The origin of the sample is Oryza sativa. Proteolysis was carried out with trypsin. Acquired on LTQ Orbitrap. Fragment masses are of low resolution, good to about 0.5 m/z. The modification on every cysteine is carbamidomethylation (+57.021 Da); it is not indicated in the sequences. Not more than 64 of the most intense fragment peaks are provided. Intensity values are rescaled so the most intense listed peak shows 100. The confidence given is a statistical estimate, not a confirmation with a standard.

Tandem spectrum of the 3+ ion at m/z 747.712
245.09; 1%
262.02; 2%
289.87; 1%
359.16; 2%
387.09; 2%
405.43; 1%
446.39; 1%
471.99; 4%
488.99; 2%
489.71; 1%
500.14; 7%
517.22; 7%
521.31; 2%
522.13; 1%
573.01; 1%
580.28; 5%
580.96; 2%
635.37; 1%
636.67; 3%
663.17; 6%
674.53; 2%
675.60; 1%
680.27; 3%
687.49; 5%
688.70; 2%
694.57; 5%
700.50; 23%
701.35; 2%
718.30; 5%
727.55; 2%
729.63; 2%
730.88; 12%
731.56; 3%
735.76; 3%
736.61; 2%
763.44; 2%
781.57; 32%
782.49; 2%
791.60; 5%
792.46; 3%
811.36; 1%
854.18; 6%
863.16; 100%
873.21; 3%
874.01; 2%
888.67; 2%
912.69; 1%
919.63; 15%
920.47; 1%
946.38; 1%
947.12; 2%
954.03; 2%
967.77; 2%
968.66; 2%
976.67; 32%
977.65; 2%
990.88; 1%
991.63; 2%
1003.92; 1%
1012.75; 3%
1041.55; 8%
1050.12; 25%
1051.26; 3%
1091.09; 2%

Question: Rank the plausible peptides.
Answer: AAFNLYTSTLGYQIHDVEAK, 0.99

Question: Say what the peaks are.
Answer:
  500.14 b5-NH3+
  517.22 b5+
  580.28 y10++
  687.49 y12++
  700.50 y18+++
  730.88 y13++
  781.57 y14++
  863.16 y15++
  919.63 y16++
  976.67 y17++
  1012.75 b18++
  1050.12 y18++